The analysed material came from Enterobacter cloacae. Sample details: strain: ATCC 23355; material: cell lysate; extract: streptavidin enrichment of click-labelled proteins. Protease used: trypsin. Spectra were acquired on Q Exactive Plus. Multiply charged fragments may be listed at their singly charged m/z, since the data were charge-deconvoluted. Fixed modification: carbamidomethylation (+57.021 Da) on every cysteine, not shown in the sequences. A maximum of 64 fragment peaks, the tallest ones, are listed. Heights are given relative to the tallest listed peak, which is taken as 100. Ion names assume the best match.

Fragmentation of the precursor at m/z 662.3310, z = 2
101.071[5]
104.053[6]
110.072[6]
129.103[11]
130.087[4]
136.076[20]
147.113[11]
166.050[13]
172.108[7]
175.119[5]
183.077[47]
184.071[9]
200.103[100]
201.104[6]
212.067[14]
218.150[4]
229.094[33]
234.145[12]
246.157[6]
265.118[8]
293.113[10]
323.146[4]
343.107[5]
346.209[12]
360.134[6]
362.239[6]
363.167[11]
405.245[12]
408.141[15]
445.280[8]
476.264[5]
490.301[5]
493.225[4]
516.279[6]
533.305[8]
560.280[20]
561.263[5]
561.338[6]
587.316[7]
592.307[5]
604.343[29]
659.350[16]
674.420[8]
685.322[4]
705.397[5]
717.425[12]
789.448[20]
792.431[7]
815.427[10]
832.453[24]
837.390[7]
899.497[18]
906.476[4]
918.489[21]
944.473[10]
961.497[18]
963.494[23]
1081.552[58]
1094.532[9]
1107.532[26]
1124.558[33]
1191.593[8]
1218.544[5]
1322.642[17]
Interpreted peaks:
- 101.071: Q immonium
- 129.103: y1-H2O
- 130.087: y1-NH3
- 136.076: Y immonium
- 147.113: y1
- 172.108: a2
- 183.077: b2-NH3
- 200.103: b2
- 234.145: y2
- 265.118: internal-YE-CO
- 293.113: internal-YE
- 363.167: b3
- 405.245: y3
- 408.141: internal-YED
- 516.279: y4-NH3
- 533.305: y4
- 587.316: y5-NH3
- 604.343: y5
- 717.425: y6
- 815.427: y7-NH3
- 832.453: y7
- 944.473: y8-NH3
- 961.497: y8
- 1107.532: y9-NH3
- 1124.558: y9
Sequence: AQYEDIAQK(carb)SK (confidence 90%)
Modified residues: carbamylation on K9; Calculated mass: 1322.6466 Da; Mass error: +0.6 ppm; Matched intensity: 52%; Bond coverage: 9 of 10; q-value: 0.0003; Protein match: Keratin, type II cytoskeletal 1 (KRT1, P04264); Organism: Homo sapiens; Neutral mass: 1322.647 Da; Stretches of unproven order: A1-Q2